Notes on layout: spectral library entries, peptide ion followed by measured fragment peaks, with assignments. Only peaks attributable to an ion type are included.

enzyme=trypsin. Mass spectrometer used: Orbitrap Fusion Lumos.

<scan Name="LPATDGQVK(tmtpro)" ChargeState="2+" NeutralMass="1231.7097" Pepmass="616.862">
<mz>169.097 183.149 211.144 217.082 252.134 264.171 270.144 282.181 301.114 305.214 355.235 365.217 383.228 385.171 402.160 442.192 451.319 498.254 502.788 550.387 551.314 551.808 560.319 570.251 607.858 661.422 678.445 683.334 718.443 735.468 782.406 832.485 833.470 850.494 933.530 951.541 1004.568 1022.578 1119.631</mz>
<intensity>0.19 0.16 0.23 0.03 0.06 0.04 0.15 0.13 0.05 0.06 0.03 0.04 0.06 0.25 0.07 0.03 1.00 0.09 0.04 0.68 0.19 0.07 0.48 0.11 0.03 0.07 0.13 0.05 0.06 0.55 0.03 0.02 0.05 0.35 0.03 0.34 0.05 0.26 0.03</intensity>
<assignment>"internal PA" "a2" "b2" "internal TD" "internal PAT-H2O" "b3-H2O" "internal PAT" "b3" "internal DGQ" "tag ion" "a4" "b4-H2O" "b4" "internal PATD" "internal TDGQ" "internal PATDG" "y1" "b5" "y7-H2O²⁺" "y2" "y8-H2O²⁺" "y8-NH3²⁺" "y8²⁺" "internal PATDGQ" "precursor-H2O²⁺" "y3-NH3" "y3" "b7" "y4-NH3" "y4" "b8" "y5-H2O" "y5-NH3" "y5" "y6-H2O" "y6" "y7-H2O" "y7" "y8"</assignment>
</scan>
Confidence: almost certain

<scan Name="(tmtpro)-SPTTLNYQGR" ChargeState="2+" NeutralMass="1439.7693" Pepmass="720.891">
<mz>232.141 305.213 364.251 392.246 523.264 590.345 620.280 637.304 691.394 711.891 750.382 804.475 851.435 918.521 952.484 1032.512 1049.538 1081.587</mz>
<intensity>0.08 0.19 0.18 0.74 0.09 0.12 0.11 0.09 0.58 0.08 0.09 0.20 0.09 0.26 0.08 0.07 1.00 0.10</intensity>
<assignment>"y2" "tag ion" "a1" "b1" "y4" "b3" "y5-NH3" "y5" "b4" "precursor-H2O²⁺" "y6" "b5" "y7" "b6" "y8" "y9-NH3" "y9" "b7"</assignment>
</scan>
Confidence: almost certain